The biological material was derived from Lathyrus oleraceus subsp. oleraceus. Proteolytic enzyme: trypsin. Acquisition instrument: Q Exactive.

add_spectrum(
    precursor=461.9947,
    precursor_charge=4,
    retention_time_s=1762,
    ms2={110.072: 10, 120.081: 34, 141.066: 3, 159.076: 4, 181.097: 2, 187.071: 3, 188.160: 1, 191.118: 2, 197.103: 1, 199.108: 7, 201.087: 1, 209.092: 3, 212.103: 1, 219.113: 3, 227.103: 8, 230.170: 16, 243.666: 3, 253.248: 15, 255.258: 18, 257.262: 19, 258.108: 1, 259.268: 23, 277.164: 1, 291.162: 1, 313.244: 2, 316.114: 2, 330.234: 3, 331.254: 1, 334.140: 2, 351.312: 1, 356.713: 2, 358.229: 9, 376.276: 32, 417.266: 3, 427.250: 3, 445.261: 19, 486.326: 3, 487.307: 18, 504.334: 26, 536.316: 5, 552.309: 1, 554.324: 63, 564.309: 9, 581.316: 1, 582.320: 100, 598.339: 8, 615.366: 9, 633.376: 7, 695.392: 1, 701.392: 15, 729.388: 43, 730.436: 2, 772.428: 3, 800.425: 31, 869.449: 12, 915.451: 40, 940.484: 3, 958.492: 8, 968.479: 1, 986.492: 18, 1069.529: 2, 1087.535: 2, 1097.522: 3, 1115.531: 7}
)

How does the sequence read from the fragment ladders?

Precursor neutral mass is 1843.950 Da (m/z 461.9947, charge state 4+).

Start at 19.018 (water plus a proton) and follow the y series from the C-terminus:
y1 376.276: +357.258 = K(+229.16)
y2 504.334: +128.058 = Q
y3 633.376: +129.042 = E
y4 730.436: +97.060 = P
Spacing between the final y ion and MH+: 1114.52 = a gap, not read here

The b series is read from the N-terminus and starts from a proton (1.007):
b1 358.229: +357.222 = Q with the terminal +229.16
b2 445.261: +87.032 = S
b3 582.320: +137.059 = H
b4 729.388: +147.068 = F
b5 800.425: +71.037 = A
b6 915.451: +115.026 = a gap consistent with D
b7 986.492: +71.041 = A
b8 1115.531: +129.039 = E

What the steps support is (tmt)-QSHFA[115.026 Da]AEPEQK(tmt); they leave the rest open.

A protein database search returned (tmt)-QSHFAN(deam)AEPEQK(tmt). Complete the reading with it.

The gap of 115.026 is N(deam), calculated 115.027.
Its calculated mass is 1843.947 Da, and the precursor gives 1843.950.

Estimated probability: 0.99
Peak assignments:
ion	m/z
y1	376.276
y2	504.334
y3	633.376
y4	730.436
b1	358.229
b2	445.261
b3	582.320
b4	729.388
b5	800.425
b6	915.451
b7	986.492
b8	1115.531
y2-H2O	486.326
y2-NH3	487.307
y3-H2O	615.366
y4-H2O^2	356.713
b2-H2O	427.250
b3-H2O	564.309
b7-H2O	968.479
b8-H2O	1097.522
a1	330.234
a2	417.266
a3	554.324
a4	701.392
a5	772.428
a7	958.492
a8	1087.535
internal AN(deam)-CO	159.076
internal AN(deam)	187.071
internal FA-CO	191.118
internal EP-CO	199.108
internal AE	201.087
internal EP-H2O	209.092
internal FA	219.113
internal EP	227.103
internal EQ	258.108
internal N(deam)AE	316.114
internal FAN(deam)	334.140
immonium H	110.072
immonium F	120.081
intact tag	230.170